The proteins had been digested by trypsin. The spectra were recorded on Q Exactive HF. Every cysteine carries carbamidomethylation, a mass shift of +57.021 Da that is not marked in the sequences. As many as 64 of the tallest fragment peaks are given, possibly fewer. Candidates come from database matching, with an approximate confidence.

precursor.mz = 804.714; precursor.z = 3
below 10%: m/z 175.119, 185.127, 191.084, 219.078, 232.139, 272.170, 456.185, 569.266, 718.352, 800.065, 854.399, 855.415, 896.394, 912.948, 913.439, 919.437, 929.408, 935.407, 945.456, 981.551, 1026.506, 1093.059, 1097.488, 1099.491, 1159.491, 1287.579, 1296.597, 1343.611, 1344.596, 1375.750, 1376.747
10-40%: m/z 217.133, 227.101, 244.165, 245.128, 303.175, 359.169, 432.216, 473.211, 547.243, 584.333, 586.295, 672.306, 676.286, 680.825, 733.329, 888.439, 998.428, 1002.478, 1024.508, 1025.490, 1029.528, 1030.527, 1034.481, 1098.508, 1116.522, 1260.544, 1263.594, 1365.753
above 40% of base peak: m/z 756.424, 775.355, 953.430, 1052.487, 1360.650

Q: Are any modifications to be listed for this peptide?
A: No, there is none to report.

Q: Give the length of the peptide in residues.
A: Number of residues: 21.

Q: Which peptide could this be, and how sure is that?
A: KAESSETYGVPFNNIVEDEQR 0.99

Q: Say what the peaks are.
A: 175.119 = y1 +R, 303.175 = y2 +Q, 432.216 = y3 +E, 547.243 = y4 +D, 676.286 = y5 +E, 775.355 = y6 +V, 888.439 = y7 +I, 1002.478 = y8 +N, 1116.522 = y9 +N, 1263.594 = y10 +F, 1360.650 = y11 +P, 680.825 = y11^2, 733.329 = b7, 896.394 = b8 +Y, 953.430 = b9 +G, 1052.487 = b10 +V, 1296.597 = b12 +PF, 1098.508 = y9-H2O, 1099.491 = y9-NH3, 1343.611 = y11-NH3, 672.306 = y11-NH3^2, 935.407 = b9-H2O, 1034.481 = b10-H2O, 217.133 = internal-PF-CO, 245.128 = internal-PF, 359.169 = internal-PFN, 473.211 = internal-PFNN, 586.295 = internal-PFNNI

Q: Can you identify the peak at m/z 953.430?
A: The signal at m/z 953.430 is annotated b9: the first 9 residues (KAESSETYG), charge 1+.

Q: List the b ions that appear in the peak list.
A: b7, b8, b9, b10 and b12.